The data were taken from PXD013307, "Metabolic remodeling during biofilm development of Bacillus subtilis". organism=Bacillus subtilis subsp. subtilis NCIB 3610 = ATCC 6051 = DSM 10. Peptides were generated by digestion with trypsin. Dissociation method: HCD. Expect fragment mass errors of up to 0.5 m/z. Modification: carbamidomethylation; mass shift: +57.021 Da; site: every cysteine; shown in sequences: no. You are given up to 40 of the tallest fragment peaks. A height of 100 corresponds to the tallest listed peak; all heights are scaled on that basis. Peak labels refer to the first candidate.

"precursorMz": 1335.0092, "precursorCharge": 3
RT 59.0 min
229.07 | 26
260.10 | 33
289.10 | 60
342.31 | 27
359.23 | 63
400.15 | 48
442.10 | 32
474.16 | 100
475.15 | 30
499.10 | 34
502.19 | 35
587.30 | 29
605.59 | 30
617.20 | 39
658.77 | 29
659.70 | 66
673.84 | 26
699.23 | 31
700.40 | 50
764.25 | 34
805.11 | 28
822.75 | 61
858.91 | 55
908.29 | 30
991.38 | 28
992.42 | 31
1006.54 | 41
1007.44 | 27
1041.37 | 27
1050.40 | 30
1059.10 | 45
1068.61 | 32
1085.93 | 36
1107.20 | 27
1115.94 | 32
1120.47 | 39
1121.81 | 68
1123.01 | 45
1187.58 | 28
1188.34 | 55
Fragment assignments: y2 at 260.10, y3 at 359.23, y4 at 474.16, y5 at 587.30, y9 at 1006.54, y10 at 1120.47, y12++ at 658.77, y18++ at 908.29, b11 at 1187.58, b16++ at 822.75, b21++ at 1059.10, b5-H2O at 442.10, b8-H2O at 805.11, b10-H2O at 1041.37, b21-NH3++ or b21-H2O++ at 1050.40, y4 M+1 at 475.15, y9 M+1 at 1007.44
Peptide call: SGTLTYEAVHQLSEAGVGQSTAVGIGGDPVNGTNFIDVLK picked at isotope +1 - 0.40; else SGTLTYEAVHQLSEAGVGQSTAVGIGGDPVN[Deamidated]GTNFIDVLK - 0.40
Precursor neutral mass: 4002.006 Da (M+1 peak)